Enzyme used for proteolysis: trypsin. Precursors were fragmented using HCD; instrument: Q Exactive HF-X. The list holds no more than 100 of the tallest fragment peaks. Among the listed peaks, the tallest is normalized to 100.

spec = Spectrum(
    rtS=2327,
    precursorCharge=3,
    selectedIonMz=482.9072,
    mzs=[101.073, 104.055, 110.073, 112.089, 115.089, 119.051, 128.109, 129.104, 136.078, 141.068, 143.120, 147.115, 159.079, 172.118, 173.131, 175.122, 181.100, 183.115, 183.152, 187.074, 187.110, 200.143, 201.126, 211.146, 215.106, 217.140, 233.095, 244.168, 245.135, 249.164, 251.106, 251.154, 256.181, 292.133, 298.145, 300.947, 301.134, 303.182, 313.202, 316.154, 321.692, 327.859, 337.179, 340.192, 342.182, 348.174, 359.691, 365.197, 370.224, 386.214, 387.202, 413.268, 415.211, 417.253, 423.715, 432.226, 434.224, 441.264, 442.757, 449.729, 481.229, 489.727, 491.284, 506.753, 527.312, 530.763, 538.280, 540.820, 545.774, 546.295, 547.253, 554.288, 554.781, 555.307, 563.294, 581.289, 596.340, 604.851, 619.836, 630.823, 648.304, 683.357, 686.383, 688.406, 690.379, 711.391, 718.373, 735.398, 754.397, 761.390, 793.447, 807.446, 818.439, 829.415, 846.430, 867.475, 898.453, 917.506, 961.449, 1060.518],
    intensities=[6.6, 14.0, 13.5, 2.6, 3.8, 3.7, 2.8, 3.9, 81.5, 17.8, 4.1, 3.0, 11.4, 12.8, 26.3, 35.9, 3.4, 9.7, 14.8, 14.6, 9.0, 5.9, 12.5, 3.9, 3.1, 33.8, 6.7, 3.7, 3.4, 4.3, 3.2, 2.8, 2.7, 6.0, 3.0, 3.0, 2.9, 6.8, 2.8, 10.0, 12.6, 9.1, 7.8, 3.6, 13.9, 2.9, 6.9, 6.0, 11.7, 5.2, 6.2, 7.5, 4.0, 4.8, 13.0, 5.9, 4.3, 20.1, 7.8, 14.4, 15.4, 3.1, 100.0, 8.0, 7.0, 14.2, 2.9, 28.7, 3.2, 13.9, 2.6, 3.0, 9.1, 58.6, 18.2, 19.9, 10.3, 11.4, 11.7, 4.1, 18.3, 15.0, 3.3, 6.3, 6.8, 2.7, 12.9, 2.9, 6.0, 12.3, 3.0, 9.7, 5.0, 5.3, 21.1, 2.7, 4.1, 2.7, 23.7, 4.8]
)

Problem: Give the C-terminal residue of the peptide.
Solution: The residue is arginine (R).

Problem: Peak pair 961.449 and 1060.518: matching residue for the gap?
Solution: Peak-to-peak difference 99.069; matches valine (V), residue mass 99.068.

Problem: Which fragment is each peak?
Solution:
mz,ion
175.122,y1
417.253,y3
546.295,y4
683.357,y5
342.182,y5²⁺
846.430,y6
423.715,y6²⁺
961.449,y7
481.229,y7²⁺
1060.518,y8
530.763,y8²⁺
581.289,y9²⁺
630.823,y10²⁺
187.074,b2
159.079,a2
298.145,int DVT-H2O
316.154,int DVT
110.073,imm. H
112.089,imm. R-NH3
136.078,imm. Y

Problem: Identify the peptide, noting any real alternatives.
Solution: ADVTVDYHEIER (99%)
Likely interfering peptide: RVGGANYQVPIEVRPDR/4 at m/z 482.27, with b2 256.181, b3 313.202, b4 370.224, y3 387.202, b5 441.264, b6 555.307, b7 718.373